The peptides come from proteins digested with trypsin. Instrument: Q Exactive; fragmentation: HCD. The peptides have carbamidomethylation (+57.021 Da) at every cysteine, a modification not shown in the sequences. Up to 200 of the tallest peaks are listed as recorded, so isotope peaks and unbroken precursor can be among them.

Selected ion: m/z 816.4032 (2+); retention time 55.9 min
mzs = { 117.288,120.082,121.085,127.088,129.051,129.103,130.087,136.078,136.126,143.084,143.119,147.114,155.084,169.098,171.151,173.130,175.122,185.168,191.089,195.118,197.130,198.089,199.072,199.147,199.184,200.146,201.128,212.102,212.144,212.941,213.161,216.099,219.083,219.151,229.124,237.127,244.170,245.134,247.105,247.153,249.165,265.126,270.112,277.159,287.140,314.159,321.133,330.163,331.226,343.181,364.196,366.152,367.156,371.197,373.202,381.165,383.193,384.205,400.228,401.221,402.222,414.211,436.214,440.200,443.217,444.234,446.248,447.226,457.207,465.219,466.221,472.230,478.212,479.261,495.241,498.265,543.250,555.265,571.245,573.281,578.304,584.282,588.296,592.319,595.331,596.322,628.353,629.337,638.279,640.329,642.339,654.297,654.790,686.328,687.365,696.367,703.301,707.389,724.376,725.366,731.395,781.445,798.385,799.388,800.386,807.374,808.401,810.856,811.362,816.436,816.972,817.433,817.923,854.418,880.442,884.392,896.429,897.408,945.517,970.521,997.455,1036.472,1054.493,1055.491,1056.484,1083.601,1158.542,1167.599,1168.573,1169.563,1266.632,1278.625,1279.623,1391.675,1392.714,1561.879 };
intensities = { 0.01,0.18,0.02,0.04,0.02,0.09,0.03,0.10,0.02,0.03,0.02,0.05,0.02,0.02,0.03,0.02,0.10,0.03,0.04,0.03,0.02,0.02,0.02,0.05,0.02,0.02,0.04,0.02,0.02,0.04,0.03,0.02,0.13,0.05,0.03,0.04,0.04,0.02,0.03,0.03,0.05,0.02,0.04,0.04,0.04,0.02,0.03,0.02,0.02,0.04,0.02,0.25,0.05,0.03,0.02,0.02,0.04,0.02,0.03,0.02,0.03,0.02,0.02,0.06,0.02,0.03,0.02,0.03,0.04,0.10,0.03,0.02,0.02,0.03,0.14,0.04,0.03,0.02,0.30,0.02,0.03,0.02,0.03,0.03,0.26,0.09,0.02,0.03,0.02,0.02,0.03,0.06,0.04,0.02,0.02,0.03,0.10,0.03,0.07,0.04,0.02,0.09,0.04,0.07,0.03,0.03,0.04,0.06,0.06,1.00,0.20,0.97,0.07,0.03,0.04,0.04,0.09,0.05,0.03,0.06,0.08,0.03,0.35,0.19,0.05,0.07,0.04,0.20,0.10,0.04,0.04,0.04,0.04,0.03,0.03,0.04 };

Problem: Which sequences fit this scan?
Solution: SMFVLGTGDEPPPER
Match confidence: very high, 99%
Alternative assignments: none

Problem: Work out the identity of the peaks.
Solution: 175.122 y1, 401.221 y3, 498.265 y4, 595.331 y5, 724.376 y6, 896.429 y8, 997.455 y9, 1054.493 y10, 1167.599 y11, 584.282 y11^2, 1266.632 y12, 219.083 b2, 366.152 b3, 465.219 b4, 578.304 b5, 287.140 y2-NH3, 440.200 y8-NH3^2, 1036.472 y10-H2O, 191.089 a2, 807.374 p-H2O^2, 198.089 internal GTG-H2O, 216.099 internal GTG, 120.082 immonium F, 121.085 immonium F M+1, 367.156 b3 M+1, 466.221 b4 M+1, 1055.491 y10 M+1

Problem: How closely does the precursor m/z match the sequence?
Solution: By calculation the m/z is 816.3903, which means an error of +15.8 ppm.

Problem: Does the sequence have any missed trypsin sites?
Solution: No missed cleavages.

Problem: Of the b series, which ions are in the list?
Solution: b2, b3, b4 and b5.